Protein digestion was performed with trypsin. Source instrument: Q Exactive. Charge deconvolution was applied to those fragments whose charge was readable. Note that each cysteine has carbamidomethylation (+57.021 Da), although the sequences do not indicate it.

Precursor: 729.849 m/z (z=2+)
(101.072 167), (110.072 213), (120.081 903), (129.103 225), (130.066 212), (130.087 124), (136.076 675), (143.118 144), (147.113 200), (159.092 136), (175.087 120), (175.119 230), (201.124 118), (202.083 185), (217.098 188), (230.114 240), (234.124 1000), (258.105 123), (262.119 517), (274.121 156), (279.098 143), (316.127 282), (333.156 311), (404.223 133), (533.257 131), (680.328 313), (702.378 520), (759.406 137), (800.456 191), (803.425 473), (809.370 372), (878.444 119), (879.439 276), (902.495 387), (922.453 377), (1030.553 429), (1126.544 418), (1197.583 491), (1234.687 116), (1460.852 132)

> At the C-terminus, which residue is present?
Residue: lysine (K).

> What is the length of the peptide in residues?
It has 12 residues.

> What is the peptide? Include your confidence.
NFAGFIEFEQEK 99%

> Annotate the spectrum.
{"a2": 234.124, "immonium F": 120.081, "b2": 262.119, "y10": 1197.583, "y9": 1126.544, "y7": 922.453, "y6": 809.370, "y5": 680.328, "b3": 333.156, "b3-NH3": 316.127, "y1-H2O": 129.103, "y1": 147.113, "immonium Q": 101.072, "y4": 533.257, "y1-NH3": 130.087}

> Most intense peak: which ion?
That peak, m/z 234.124, is a2: the first 2 residues (NF), charge 1+, minus CO.

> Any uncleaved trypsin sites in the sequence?
No missed cleavages.